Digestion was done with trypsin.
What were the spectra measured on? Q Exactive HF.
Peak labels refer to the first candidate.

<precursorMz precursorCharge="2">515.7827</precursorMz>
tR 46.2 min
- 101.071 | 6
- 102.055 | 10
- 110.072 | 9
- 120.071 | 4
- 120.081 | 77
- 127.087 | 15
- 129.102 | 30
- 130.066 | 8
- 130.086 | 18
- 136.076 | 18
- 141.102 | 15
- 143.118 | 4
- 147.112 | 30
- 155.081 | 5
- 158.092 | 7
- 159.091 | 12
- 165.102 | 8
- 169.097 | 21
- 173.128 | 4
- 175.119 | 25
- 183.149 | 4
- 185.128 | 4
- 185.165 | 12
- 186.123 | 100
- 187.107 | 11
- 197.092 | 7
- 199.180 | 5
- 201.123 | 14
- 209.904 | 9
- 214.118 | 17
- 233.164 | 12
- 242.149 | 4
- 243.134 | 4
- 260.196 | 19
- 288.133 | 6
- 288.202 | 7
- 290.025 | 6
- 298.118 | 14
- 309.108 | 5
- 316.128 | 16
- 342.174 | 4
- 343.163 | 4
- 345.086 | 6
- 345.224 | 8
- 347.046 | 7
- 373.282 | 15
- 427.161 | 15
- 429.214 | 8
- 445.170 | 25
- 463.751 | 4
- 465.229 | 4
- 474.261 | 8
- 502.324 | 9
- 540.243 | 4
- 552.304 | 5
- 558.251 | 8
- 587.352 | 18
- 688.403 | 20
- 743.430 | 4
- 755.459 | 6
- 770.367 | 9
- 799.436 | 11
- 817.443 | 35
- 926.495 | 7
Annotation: y1 +K = 147.11 | y2 +L = 260.20 | y3 +I = 373.28 | y4 +E = 502.32 | y5 +W = 688.40 | y6 +E = 817.44 | b2 +NV = 214.12 | b3 +E = 343.16 | y1-H2O = 129.10 | y1-NH3 = 130.09 | y6-H2O = 799.44 | b2-NH3 = 197.09 | a2 = 186.12 | internal-EWE-H2O = 427.16 | internal-WEI = 429.21 | internal-EWE = 445.17 | imm(E) = 102.06 | imm(W) = 159.09
Match: NVEWEILK
Assignment confidence: almost certain
Formula: C48H75N11O14
Theoretical neutral mass: 1029.5495 Da
Precursor mass error: +1.3 ppm
Share of listed intensity explained: 45%
Cleavages seen: 6 of 7
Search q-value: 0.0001
Order not shown by the fragments: N1-V2